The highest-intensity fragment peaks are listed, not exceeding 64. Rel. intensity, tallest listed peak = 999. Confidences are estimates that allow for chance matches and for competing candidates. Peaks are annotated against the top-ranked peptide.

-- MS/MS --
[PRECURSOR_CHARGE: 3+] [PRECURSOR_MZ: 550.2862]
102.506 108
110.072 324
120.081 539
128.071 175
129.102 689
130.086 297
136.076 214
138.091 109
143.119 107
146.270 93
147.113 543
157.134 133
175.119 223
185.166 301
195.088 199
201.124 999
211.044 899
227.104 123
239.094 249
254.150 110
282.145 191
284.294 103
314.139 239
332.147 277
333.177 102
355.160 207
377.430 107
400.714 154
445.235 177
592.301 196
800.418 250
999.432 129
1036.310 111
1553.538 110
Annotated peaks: 147.113 [y1 +K]; 333.177 [y3 +AD]; 800.418 [y7]; 400.714 [y7^2]; 195.088 [b2 +GH]; 332.147 [b3 +H]; 445.235 [b4 +I]; 592.301 [b5 +F]; 129.102 [y1-18]; 130.086 [y1-17]; 314.139 [b3-18]; 355.160 [int. PEQ]; 110.072 [Imm-H]; 120.081 [Imm-F]
Candidates:
- GHHIFVGTPEQLADK (0.99)
PTMs: none; Elemental formula: C74H113N21O22; Error: -0.1 ppm; Explained intensity: 48%; Bonds covered: 7 of 14; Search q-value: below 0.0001; Taxon: Bacillus subtilis; Precursor neutral mass: 1647.837 Da

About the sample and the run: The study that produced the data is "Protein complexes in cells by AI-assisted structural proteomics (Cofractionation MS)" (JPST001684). Source organism: Bacillus subtilis subsp. subtilis str. 168. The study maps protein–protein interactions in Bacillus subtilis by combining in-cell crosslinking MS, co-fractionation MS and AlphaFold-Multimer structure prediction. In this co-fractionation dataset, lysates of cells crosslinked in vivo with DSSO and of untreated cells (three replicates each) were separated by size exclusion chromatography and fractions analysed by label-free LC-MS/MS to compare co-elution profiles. Conditions of this sample: strain: 168. The digestion used trypsin. Recorded on Q Exactive.